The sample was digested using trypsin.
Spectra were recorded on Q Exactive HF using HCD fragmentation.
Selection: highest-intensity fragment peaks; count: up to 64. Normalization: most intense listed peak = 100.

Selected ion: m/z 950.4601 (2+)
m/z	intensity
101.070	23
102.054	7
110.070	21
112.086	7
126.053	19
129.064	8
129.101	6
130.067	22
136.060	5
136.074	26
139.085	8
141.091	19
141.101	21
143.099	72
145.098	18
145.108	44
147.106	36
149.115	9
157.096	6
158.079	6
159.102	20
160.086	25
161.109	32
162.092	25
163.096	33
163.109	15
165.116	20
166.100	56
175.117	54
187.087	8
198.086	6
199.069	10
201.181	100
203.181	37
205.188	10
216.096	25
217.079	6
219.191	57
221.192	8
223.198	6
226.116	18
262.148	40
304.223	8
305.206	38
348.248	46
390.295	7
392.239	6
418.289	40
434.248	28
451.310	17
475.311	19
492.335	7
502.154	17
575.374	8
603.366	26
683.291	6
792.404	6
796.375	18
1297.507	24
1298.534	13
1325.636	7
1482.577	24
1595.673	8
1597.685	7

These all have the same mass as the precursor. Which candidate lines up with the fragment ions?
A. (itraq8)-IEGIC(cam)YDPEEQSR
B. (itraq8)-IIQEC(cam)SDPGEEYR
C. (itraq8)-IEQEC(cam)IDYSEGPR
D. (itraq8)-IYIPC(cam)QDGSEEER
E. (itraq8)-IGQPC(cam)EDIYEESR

Best fit: E
Per candidate, the matched b and y ions number 3 for A, 2 for B, 2 for C, 2 for D and 7 for E.

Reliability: probable
Marked peaks: 175.117: y1; 418.289: b1; 262.148: y2; 136.074: imm(Y); 603.366: b3; 1297.507: y10; 1482.577: y12; 101.070: imm(Q); 475.311: b2; 796.375: y6; 575.374: a3; 102.054: imm(E); 390.295: a1; 112.086: imm(R-NH3); 683.291: y5